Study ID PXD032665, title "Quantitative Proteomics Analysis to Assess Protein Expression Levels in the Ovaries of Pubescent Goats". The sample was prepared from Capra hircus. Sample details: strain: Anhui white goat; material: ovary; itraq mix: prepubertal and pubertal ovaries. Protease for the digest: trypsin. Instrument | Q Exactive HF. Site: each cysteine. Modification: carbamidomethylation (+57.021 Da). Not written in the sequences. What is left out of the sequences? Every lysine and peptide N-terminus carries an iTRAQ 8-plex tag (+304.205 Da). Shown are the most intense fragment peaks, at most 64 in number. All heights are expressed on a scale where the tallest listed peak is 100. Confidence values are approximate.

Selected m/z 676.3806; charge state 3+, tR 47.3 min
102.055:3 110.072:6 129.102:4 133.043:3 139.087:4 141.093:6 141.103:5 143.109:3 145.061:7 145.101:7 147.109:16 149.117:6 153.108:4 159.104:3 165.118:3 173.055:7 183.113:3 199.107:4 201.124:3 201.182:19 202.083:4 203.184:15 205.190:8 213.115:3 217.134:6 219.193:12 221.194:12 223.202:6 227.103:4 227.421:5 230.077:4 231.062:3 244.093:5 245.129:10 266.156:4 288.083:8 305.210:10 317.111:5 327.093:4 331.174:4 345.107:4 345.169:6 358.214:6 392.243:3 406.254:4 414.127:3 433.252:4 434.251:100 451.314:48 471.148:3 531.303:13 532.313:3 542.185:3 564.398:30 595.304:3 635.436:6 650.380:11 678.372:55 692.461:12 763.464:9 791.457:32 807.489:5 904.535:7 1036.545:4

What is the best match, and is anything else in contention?
EPFLLSGGDDGALK
Probability: 0.99

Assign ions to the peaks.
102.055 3 E immonium
110.072 6 ?
129.102 4 ?
133.043 3 ?
139.087 4 ?
141.093 6 ?
141.103 5 ?
143.109 3 ?
145.061 7 internal-SG
145.101 7 ?
147.109 16 ?
149.117 6 ?
153.108 4 ?
159.104 3 ?
165.118 3 ?
173.055 7 internal-GD
183.113 3 ?
199.107 4 ?
201.124 3 ?
201.182 19 ?
202.083 4 ?
203.184 15 ?
205.190 8 ?
213.115 3 ?
217.134 6 ?
219.193 12 ?
221.194 12 ?
223.202 6 ?
227.103 4 ?
227.421 5 ?
230.077 4 internal-GGD
231.062 3 internal-DD
244.093 5 ?
245.129 10 internal-PF
266.156 4 ?
288.083 8 ?
305.210 10 intact tag
317.111 5 ?
327.093 4 ?
331.174 4 ?
345.107 4 ?
345.169 6 ?
358.214 6 ?
392.243 3 ?
406.254 4 a1
414.127 3 ?
433.252 4 ?
434.251 100 b1
451.314 48 y1
471.148 3 ?
531.303 13 b2
532.313 3 ?
542.185 3 ?
564.398 30 y2
595.304 3 ?
635.436 6 y3
650.380 11 a3
678.372 55 b3
692.461 12 y4
763.464 9 a4
791.457 32 b4
807.489 5 y5
904.535 7 b5
1036.545 4 y8

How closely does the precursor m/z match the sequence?
The calculated value is m/z 676.3805, and the resulting error is +0.2 ppm.

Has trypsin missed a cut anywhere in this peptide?
No.